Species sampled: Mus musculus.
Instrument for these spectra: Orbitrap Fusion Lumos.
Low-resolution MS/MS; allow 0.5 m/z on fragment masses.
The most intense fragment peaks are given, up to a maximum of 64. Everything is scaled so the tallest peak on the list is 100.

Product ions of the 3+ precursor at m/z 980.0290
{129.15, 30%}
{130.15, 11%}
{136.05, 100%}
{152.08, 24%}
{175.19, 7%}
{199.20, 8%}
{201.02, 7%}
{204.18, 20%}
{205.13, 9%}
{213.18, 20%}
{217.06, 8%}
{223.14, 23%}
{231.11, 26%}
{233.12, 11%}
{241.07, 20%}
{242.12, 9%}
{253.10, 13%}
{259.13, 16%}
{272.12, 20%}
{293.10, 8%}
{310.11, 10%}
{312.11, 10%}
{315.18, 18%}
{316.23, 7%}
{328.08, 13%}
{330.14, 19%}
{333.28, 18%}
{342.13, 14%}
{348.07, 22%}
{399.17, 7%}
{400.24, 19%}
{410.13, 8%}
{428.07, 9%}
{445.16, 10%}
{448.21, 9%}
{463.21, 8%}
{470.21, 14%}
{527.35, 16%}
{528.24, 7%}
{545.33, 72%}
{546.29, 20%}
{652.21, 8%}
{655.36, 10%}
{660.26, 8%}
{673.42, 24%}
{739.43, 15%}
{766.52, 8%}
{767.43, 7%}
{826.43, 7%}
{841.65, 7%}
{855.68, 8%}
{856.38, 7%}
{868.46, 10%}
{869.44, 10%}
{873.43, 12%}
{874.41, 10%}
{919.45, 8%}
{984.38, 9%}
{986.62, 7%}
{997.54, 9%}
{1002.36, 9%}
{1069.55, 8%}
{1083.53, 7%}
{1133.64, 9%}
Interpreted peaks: 129.15 y1-H2O, 136.05 Imm-Y, 204.18 y2, 231.11 a2, 241.07 b2-H2O, 259.13 b2, 315.18 y3-H2O, 328.08 b3-H3PO4, 333.28 y3, 448.21 y4, 527.35 y5-H2O, 545.33 y5, 546.29 y5 isotope, 655.36 y6-H2O, 673.42 y6, 873.43 y8, 984.38 b16-H3PO4++ or y17++, 1133.64 y10
Leading candidate: EES(ph)YES(ph)SGEHES(ph)LTMESLKPDEGK [15%]; else EES(ph)YESS(ph)GEHES(ph)LTMESLKPDEGK [15%]; else EES(ph)YES(ph)SGEHESLT(ph)MESLKPDEGK [10%]; else EESYES(ph)S(ph)GEHES(ph)LTMESLKPDEGK [10%]
Localization is not certain.
Neutral mass: 2937.065 Da